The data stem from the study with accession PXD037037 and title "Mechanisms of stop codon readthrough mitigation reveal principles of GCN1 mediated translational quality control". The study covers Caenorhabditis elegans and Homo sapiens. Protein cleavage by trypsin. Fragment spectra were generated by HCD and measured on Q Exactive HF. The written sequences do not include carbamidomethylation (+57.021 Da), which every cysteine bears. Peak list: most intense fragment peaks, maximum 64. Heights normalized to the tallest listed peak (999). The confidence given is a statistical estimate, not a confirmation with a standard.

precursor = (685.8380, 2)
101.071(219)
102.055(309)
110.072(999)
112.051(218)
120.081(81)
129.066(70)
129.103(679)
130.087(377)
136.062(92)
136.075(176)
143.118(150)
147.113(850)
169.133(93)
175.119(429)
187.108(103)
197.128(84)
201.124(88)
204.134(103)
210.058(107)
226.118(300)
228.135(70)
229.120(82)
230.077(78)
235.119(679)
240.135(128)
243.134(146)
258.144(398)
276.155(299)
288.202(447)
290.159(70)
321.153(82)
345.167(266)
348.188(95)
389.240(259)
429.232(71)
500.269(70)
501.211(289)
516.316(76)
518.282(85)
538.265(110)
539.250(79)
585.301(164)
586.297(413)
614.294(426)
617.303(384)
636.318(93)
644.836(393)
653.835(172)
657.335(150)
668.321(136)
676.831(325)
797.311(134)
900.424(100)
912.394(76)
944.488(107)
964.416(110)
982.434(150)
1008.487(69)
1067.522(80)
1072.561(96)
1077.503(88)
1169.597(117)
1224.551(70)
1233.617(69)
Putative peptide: HPQM[+15.9949]TEIELEK
Probability correct: 0.99
Modifications: oxidation on M4
Elemental formula: C58H95N15O21S
Mass error: +4.9 ppm
Explained intensity: 57%
Backbone bonds with an ion: 7 of 10
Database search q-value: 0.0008
Protein match: Major facilitator superfamily (MFS) profile domain-containing protein (CELE_Y15E3A.4, Q9U2R3)
Location: 218-228
Organism: Caenorhabditis elegans
Order taken from the database: M4-I7
Annotation: 110.072 is imm(H); 147.113 is y1; 235.119 is b2; 129.103 is y1-H2O; 258.144 is y2-H2O; 617.303 is y10++; 130.087 is y1-NH3; 676.831 is precursor-H2O++; 102.055 is imm(E); 226.118 is int. PQ; 276.155 is y2; 345.167 is b3-H2O; 389.240 is y3; 101.071 is imm(Q); 653.835 is precursor-CH4SO++; 982.434 is b8; 243.134 is int. EI; 964.416 is b8-H2O; 944.488 is y8-CH4SO; 1077.503 is b9-H2O; 518.282 is y4; 539.250 is b9-H2O++; 500.269 is y4-H2O; 1224.551 is b10; 1233.617 is y10; 1008.487 is y8